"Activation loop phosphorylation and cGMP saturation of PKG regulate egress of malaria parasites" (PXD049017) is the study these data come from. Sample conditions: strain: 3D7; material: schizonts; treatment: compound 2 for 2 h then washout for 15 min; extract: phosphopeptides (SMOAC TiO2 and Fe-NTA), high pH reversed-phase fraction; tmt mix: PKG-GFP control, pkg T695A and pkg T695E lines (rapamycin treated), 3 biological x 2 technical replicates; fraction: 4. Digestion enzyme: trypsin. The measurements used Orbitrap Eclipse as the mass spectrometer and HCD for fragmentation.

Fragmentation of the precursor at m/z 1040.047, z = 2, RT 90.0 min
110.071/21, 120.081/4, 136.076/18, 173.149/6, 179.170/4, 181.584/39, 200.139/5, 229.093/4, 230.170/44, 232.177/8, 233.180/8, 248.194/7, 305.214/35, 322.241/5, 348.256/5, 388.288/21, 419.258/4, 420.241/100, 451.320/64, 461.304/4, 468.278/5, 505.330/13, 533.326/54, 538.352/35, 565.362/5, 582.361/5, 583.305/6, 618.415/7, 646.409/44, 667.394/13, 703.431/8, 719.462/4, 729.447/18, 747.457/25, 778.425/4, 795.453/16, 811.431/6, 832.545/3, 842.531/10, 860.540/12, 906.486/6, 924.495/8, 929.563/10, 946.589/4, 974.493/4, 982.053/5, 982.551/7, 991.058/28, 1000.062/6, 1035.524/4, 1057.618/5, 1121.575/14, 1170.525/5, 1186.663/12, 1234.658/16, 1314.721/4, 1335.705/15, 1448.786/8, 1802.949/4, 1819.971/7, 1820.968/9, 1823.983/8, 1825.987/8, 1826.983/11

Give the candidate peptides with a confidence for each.
[TMTpro]-DILTLS[Phospho]QEQESK[TMTpro]
Confidence in the match: very strong

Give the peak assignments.
b1+ 420.24 | y1+ 451.32 | b2+ 533.33 | b3+ 646.41 | y2+ 538.35 | intact tag 305.21 | parent-H3PO4++ 991.06 | b4+ 747.46 | b4-H2O+ 729.45 | y8-H3PO4+ 1234.66 | y4+ 795.45 | y9-H3PO4+ 1335.71 | y7-H3PO4+ 1121.58 | a2+ 505.33 | y3+ 667.39 | b5+ 860.54 | b8-H3PO4+ 1186.66 | b6-H3PO4+ 929.56 | b5-H2O+ 842.53 | y10-H3PO4+ 1448.79 | y5+ 924.50 | a3+ 618.42 | y5-H2O+ 906.49 | b7-H3PO4+ 1057.62 | y4-NH3+ 778.43 | b9-H3PO4+ 1314.72 | a4+ 719.46 | y6-NH3+ 1035.52 | a5+ 832.55